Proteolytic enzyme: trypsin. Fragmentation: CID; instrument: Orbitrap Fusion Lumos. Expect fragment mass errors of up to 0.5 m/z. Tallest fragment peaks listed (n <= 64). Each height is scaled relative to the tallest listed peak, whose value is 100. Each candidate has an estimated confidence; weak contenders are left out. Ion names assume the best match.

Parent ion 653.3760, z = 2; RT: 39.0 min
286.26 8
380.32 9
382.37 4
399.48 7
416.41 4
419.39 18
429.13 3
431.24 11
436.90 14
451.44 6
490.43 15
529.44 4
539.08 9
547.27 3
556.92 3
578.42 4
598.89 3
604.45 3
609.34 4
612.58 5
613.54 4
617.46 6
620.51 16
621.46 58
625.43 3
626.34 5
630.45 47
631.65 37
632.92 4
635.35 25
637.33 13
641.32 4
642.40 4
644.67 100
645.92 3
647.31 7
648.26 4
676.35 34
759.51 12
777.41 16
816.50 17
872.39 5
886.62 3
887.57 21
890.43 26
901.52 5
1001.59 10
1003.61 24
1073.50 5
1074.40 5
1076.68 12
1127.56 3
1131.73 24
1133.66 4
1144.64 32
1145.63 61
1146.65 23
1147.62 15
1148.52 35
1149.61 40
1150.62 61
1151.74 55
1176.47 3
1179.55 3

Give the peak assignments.
y3 +LQR	416.41
y5 +TL	630.45
y6 +E	759.51
y6 2+	380.32
y7 +G	816.50
y8 +A	887.57
b1 +[+304.2071]-N	419.39
b2 +A	490.43
b3 +G	547.27
b4 +E	676.35
b5 +T	777.41
b6 +L	890.43
b7 +L	1003.61
b8 +Q	1131.73
y2-NH3	286.26
y5-H2O	612.58
prec-H2O 2+	644.67

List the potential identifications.
[+304.2071]-NAGETLLQR
Chance of being right: 0.99
Next best: none in contention

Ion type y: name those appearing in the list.
y3, y5, y6, y7 and y8.

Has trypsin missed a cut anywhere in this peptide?
None present.